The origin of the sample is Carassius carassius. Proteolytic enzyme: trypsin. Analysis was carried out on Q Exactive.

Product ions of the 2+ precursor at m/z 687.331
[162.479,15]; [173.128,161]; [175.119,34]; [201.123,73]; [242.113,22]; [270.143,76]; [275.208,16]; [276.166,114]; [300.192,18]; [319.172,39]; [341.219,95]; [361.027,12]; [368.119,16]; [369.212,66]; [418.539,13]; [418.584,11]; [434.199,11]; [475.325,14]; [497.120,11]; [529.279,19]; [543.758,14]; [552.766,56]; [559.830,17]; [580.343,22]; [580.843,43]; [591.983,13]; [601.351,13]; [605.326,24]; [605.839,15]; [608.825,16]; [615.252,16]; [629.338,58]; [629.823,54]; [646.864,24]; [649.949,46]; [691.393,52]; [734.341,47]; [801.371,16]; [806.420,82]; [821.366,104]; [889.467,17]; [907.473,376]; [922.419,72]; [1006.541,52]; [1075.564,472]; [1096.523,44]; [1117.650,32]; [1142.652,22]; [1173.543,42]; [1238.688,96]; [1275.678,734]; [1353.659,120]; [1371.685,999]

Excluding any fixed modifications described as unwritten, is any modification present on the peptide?
Yes. Mods: phosphorylation on S3.

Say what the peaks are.
a2 173.128, b2 201.123, b3-H3PO4 270.143, y2 275.208, b3 368.119, b4-H3PO4 369.212, y4 475.325, y6 691.393, b8-H3PO4 801.371, y7 806.420, y8-H2O 889.467, y8 907.473, y9 1006.541, y10-H3PO4 1075.564, y10 1173.543

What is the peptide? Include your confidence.
SIS(ph)VTDESSLKK [firm, 98%]

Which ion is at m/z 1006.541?
m/z 1006.541 is due to y9, that is, the last 9 residues (VTDESSLKK), charge 1+.

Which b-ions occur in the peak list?
b2 and b3.

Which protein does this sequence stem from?
Cytoplasmic phosphatidylinositol transfer protein 1-like isoform X1 (LOC113059933, A0A6P6LIJ4, Carassius auratus), residues 268 to 279 (not unique: other genes encoding it, 1).

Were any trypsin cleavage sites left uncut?
1 (after K11).